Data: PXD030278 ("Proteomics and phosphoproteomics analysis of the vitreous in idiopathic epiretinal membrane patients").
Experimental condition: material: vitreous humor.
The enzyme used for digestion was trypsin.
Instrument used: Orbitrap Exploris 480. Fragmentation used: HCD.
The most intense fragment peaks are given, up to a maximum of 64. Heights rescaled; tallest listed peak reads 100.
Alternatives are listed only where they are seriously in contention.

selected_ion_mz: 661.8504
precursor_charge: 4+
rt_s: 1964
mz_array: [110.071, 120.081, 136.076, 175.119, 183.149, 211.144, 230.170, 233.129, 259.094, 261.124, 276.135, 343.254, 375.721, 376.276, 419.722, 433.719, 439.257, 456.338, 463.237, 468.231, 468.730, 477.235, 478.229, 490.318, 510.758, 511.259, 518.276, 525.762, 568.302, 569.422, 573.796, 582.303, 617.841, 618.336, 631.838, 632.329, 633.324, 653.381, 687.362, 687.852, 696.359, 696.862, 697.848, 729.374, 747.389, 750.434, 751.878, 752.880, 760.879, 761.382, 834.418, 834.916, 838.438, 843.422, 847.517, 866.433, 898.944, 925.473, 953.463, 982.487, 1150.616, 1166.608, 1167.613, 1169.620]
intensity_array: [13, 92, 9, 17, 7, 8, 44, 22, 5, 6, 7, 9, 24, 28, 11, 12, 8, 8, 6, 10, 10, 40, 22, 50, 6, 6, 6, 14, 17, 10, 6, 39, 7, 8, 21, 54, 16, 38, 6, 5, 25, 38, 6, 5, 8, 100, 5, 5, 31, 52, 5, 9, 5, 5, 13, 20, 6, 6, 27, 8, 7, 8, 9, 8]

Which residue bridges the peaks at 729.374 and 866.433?
Difference 137.059, in line with histidine (H) (residue mass 137.059).

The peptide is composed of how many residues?
19 amino acid residues.

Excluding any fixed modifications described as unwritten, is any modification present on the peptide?
Yes, the peptide carries a TMT 6/10/11-plex tag on the N-terminus and a TMT 6/10/11-plex tag on K19.

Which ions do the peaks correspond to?
376.276 y1
490.318 y2
653.381 y3
750.434 y4
375.721 y4(2+)
518.276 b3
729.374 b5
866.433 b6
433.719 b6(2+)
953.463 b7
477.235 b7(2+)
525.762 b8(2+)
582.303 b9(2+)
631.838 b10(2+)
696.359 b11(2+)
760.879 b12(2+)
834.418 b13(2+)
618.336 y8-18(2+)
468.231 b7-18(2+)
573.796 b9-17(2+)
687.852 b11-17(2+)
751.878 b12-18(2+)
838.438 a6
925.473 a7
183.149 PI-28 internal
211.144 PI internal
233.129 PY-28 internal
259.094 EE internal
261.124 PY internal
276.135 FQ internal
439.257 PIVE internal
110.071 imm. H
120.081 imm. F
136.076 imm. Y
230.170 cleaved tag
468.730 b7-18(2+)+i
696.862 b11(2+)+i
761.382 b12(2+)+i
834.916 b13(2+)+i

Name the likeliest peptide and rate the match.
[TMT6plex]-SSNNPHSPIVEEFQVPYNK[TMT6plex]
How sure: 99%